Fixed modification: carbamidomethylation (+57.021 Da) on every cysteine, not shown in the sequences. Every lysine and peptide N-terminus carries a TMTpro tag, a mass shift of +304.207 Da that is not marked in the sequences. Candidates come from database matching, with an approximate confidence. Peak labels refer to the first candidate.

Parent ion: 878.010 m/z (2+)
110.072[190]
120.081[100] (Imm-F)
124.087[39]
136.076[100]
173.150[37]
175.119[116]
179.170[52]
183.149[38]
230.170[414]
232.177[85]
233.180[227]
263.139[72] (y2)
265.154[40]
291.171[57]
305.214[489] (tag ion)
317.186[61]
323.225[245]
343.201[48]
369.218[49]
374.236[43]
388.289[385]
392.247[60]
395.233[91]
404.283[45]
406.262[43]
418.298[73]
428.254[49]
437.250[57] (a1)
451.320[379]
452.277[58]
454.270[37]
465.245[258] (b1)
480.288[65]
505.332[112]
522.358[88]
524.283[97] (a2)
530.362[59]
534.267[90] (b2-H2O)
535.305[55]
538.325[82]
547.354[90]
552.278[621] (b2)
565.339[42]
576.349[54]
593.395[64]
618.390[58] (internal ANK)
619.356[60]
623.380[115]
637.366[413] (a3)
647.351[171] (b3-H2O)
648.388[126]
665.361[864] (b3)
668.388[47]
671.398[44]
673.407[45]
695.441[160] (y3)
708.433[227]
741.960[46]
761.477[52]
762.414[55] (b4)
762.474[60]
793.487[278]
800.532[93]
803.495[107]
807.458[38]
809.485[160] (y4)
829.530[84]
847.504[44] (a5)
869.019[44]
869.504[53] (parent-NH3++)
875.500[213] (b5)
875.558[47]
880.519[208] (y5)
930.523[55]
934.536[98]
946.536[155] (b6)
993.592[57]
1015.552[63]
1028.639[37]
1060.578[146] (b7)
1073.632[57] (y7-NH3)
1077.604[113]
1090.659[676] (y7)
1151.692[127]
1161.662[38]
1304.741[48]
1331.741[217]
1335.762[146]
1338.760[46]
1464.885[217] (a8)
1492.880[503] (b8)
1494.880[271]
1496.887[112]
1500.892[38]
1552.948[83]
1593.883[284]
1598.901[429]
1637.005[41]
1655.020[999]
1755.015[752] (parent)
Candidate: CSIPLANKPF
Certainty: secure, 99%
PTMs: only the fixed ones
Formula: C68[13C]14H133N15[15N]4O20S
Calculated mass: 1754.0046 Da
Share of listed intensity explained: 44%
Bonds covered: 8 of 9
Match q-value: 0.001
From protein: Four and a half LIM domains protein 1 (FHL1, A0A9F2NR56)
Position in protein: 271-280
Order not fixed by the main ion series: P9-F10

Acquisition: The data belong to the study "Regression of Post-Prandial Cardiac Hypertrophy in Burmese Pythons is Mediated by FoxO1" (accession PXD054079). The sample was obtained from Python bivittatus. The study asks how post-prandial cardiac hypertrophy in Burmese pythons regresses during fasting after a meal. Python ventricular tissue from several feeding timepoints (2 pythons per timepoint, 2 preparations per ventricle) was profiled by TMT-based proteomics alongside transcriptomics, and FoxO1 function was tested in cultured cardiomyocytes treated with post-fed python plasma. Sample details: material: heart ventricle tissue; mixed: pooled feeding timepoints (TMT multiplex). For digestion, trypsin was used. Instrument = Q Exactive HF-X. Fragments with a clear isotope pattern were recalculated as singly charged ions.